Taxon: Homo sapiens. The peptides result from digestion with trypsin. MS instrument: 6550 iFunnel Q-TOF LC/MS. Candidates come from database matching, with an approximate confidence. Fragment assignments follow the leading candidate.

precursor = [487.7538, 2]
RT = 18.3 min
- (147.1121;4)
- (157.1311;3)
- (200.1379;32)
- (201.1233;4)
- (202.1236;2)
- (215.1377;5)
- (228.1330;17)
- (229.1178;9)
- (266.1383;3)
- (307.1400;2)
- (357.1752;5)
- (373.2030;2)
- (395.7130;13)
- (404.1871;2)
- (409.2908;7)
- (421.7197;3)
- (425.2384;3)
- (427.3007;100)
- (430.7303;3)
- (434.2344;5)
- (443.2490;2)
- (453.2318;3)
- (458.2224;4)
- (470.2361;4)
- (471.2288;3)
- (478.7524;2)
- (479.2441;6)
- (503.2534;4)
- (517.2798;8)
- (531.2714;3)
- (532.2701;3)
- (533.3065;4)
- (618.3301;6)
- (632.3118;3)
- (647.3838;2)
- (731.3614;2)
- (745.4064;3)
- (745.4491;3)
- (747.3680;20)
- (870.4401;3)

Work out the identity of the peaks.
147.1121  y1
307.1400  y2
517.2798  y4
618.3301  y5
747.3680  y6
430.7303  y7++
228.1330  b2
357.1752  b3
458.2224  b4
421.7197  y7-H2O++
200.1379  a2

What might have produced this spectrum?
{"NLETPLC[+57.0215]K": "high, 99%"}

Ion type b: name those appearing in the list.
b2, b3 and b4.

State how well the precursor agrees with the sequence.
We calculate m/z 487.7524, so the error is +2.8 ppm.

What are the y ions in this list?
y1, y2, y4, y5, y6 and y7.

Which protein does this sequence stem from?
Adenylate kinase 2, mitochondrial (AK2, P54819), residues 86 to 93.